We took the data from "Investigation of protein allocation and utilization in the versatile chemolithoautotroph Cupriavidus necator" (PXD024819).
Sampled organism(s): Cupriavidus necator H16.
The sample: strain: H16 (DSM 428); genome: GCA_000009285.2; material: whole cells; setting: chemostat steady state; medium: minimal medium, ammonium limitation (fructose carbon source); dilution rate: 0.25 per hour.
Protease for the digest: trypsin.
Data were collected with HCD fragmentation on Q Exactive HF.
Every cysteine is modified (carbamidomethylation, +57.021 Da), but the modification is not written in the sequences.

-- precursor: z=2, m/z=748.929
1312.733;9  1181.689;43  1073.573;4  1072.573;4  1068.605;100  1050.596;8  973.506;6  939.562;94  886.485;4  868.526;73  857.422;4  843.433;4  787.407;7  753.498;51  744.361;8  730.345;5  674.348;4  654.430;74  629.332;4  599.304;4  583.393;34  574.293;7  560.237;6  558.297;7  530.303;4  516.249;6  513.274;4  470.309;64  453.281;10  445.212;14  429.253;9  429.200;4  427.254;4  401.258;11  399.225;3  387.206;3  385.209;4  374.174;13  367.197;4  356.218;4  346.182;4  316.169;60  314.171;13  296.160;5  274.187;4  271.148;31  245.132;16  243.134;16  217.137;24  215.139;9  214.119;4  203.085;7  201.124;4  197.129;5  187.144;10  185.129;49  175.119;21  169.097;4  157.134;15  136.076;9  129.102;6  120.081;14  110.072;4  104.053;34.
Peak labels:
  175.119 y1
  274.187 y2
  470.309 y4
  583.393 y5
  654.430 y6
  753.498 y7
  868.526 y8
  939.562 y9
  1068.605 y10
  1181.689 y11
  1312.733 y12
  185.129 b2
  316.169 b3
  429.253 b4
  558.297 b5
  629.332 b6
  744.361 b7
  843.433 b8
  453.281 y4-NH3
  1050.596 y10-H2O
  157.134 a2
  401.258 a4
  530.303 a5
  197.129 int PV
  203.085 int AM
  217.137 int ML-CO
  243.134 int LE
  245.132 int ML
  296.160 int LEA-H2O
  314.171 int LEA
  374.174 int MLE
  399.225 int DVAL
  429.200 int LEAD
  445.212 int AMLE
  104.053 Imm-M
Candidates, best first: {"LAMLEADVALPVVR": "99%"}
PTMs: none
Theoretical neutral mass: 1495.8432 Da
Bond coverage: 11 of 13
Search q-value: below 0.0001
Source protein: Signal recognition particle protein (ffh, Q0K6Q5)
Residues: 36-49
Neutral mass: 1495.843 Da
Residues the ladder does not order: L1-A2, P11-V12
Likely co-fragmented peptide: TIPAFAPGDTVVVSVNVVEGNR, 3+, precursor 747.73. Ions: b2 215.139, y3 346.182, y5 574.293, y7 787.407, y9 973.506, y10 1072.573